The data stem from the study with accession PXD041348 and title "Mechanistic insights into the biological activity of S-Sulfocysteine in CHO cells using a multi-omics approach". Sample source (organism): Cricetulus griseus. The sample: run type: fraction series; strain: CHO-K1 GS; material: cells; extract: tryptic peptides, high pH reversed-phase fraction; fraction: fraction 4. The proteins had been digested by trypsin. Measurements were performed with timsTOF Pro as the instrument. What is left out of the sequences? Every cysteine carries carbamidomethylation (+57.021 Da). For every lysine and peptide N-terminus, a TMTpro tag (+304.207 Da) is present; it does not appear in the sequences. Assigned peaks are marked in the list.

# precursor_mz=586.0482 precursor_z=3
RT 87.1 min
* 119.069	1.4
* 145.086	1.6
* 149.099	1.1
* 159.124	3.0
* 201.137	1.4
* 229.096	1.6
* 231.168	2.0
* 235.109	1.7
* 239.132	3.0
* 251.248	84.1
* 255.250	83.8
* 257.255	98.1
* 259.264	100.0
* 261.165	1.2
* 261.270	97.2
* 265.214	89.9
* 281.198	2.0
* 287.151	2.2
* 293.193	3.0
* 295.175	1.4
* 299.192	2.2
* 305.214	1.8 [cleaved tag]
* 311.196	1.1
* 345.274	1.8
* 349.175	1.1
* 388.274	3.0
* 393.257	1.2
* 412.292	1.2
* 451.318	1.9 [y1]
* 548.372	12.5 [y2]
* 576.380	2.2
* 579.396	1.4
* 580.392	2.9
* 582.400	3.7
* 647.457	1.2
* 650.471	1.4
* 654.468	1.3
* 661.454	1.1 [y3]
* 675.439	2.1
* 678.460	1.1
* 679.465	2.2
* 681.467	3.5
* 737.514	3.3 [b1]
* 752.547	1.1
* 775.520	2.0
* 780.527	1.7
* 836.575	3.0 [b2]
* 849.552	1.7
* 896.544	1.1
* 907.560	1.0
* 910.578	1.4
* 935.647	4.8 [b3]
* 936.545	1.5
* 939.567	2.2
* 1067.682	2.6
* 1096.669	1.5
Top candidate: KVVCIPK - 0.90
Modified residues: only the fixed ones
Molecular formula: C62[13C]21H145N13[15N]6O18S
Calculated mass: 1755.1262 Da
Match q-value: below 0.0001
Protein match: Aldo-keto reductase family 1 member A1 (AKR1A1, O70473)
Organism: Cricetulus griseus
Residues the ladder does not order: none